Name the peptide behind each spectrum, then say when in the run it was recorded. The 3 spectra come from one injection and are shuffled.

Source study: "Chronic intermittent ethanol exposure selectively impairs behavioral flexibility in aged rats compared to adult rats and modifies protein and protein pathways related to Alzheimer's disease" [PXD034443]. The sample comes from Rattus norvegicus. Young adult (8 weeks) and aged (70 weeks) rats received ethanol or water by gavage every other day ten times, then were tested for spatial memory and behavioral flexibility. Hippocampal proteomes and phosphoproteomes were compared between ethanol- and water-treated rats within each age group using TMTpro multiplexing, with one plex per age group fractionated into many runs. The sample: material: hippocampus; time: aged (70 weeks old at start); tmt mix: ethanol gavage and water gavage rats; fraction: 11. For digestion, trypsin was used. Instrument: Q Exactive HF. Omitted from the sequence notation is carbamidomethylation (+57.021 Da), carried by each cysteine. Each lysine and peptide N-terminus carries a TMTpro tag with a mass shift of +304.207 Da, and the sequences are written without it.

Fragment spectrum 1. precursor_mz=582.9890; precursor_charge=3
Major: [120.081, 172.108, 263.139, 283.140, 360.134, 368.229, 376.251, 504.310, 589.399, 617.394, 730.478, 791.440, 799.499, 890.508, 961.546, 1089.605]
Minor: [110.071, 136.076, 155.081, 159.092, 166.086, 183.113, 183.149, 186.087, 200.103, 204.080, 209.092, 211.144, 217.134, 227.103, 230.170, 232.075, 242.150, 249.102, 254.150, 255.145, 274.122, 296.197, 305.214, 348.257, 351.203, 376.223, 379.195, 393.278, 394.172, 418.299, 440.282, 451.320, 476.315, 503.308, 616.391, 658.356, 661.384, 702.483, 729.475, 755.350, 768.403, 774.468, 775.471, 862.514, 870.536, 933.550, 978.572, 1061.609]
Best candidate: AQLLCAQPGQLPF
Confidence: firm
Other possibilities: nothing close
Labelled peaks:
120.081: imm F
155.081: internal PG
166.086: y1
172.108: internal AQ-CO
183.149: internal LP-CO
186.087: internal GQ
200.103: internal AQ
204.080: internal CA-CO
211.144: internal LP
232.075: internal CA
242.150: internal QL
263.139: y2
274.122: internal LC
283.140: internal QPG
305.214: cleaved tag
348.257: a1
360.134: internal CAQ
376.223: y3
376.251: b1
476.315: a2
504.310: b2
589.399: a3
617.394: b3
658.356: y6
702.483: a4
730.478: b4
862.514: a5
890.508: b5
933.550: a6
961.546: b6
1061.609: a7
1089.605: b7
Retention time: 98.7 min

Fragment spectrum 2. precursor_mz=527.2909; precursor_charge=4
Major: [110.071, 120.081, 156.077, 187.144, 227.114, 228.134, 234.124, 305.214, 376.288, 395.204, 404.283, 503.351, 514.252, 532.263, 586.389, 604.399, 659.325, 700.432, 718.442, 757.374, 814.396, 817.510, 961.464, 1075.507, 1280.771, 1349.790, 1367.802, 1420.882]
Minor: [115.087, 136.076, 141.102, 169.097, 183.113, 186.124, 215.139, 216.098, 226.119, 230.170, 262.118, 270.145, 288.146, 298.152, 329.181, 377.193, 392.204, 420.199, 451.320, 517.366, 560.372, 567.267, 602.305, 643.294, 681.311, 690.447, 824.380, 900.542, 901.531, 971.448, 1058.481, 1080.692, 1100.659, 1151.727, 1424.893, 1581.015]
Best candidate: VVTNVTLNFGPQHPAAH
Confidence: firm
Other possibilities: nothing close
Labelled peaks:
110.071: imm H
120.081: imm F
141.102: internal PA-CO
156.077: y1
169.097: internal PA
187.144: internal TL-CO
215.139: internal TL
216.098: internal TN
226.119: internal PQ
227.114: y2
228.134: internal LN
234.124: internal NF-CO
262.118: internal NF
298.152: y3
305.214: cleaved tag
329.181: internal TLN
376.288: a1
377.193: y4-H2O
395.204: y4
404.283: b1
420.199: internal GPQH
503.351: b2
532.263: y5
586.389: b3-H2O
602.305: internal PQHPAA
604.399: b3
643.294: y6-NH3
690.447: a4
700.432: b4-H2O
718.442: b4
757.374: y7
814.396: y8
817.510: b5
900.542: b6-H2O
901.531: b6-NH3
961.464: y9
1058.481: y10-NH3
1075.507: y10
Retention time: 63.6 min

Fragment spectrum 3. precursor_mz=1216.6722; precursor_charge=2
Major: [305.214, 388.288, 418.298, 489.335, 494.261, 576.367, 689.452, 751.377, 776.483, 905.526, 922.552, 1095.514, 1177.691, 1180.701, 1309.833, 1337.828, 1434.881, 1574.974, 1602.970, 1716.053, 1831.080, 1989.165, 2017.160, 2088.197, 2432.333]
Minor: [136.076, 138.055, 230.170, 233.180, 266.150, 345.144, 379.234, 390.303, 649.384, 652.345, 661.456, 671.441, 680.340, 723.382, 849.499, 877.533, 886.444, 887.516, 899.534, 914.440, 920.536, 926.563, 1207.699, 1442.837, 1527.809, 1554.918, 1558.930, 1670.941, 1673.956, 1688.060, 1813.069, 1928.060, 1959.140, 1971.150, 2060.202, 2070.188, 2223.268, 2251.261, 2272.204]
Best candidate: LASLSEKPPAIDWAYY
Confidence: firm
Other possibilities: nothing close
Labelled peaks:
136.076: imm Y
266.150: internal PPA
305.214: cleaved tag
345.144: y2
379.234: internal PPAI
390.303: a1
418.298: b1
489.335: b2
494.261: internal PPAID
576.367: b3
649.384: internal SEK
661.456: a4
671.441: b4-H2O
680.340: internal PPAIDW
689.452: b4
776.483: b5
877.533: a6
887.516: b6-H2O
905.526: b6
1095.514: y9
1309.833: a7
1337.828: b7
1434.881: b8
1527.809: y10
1574.974: a10
1602.970: b10
1688.060: a11
1716.053: b11
1813.069: b12-H2O
1831.080: b12
1989.165: a13
2017.160: b13
2060.202: a14
2070.188: b14-H2O
2088.197: b14
2223.268: a15
2251.261: b15
2432.333: p
Retention time: 94.0 min